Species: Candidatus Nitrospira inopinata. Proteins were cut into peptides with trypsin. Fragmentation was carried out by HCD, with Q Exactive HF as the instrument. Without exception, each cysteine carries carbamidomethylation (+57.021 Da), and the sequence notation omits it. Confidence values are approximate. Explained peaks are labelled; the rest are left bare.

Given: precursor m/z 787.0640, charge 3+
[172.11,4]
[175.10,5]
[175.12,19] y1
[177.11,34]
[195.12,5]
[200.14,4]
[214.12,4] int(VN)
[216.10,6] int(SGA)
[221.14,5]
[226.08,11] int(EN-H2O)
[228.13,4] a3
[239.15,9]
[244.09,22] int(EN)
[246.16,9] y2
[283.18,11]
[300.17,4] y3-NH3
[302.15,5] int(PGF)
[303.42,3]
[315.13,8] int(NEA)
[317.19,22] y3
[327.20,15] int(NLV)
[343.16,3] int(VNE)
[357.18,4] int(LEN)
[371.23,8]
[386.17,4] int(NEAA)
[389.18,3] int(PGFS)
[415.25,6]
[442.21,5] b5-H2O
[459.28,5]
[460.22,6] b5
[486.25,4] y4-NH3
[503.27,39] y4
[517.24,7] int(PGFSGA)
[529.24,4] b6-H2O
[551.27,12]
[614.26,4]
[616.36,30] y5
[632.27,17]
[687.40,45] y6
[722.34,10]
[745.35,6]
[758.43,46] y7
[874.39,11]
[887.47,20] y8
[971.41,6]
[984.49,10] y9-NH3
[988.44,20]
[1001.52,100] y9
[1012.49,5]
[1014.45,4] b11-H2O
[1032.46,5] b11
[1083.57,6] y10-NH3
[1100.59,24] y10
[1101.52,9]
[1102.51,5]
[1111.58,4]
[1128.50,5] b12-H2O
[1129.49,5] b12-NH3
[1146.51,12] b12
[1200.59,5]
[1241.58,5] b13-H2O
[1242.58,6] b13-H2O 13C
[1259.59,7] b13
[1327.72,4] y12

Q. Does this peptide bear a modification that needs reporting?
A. No, nothing to report.

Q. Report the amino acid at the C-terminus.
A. R, arginine.

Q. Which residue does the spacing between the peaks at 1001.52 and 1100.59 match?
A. Spacing 99.07 -> valine (V), residue mass 99.07.

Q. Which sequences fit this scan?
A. GTPGFSGADLENLVNEAALWAAR
Conf.: 99%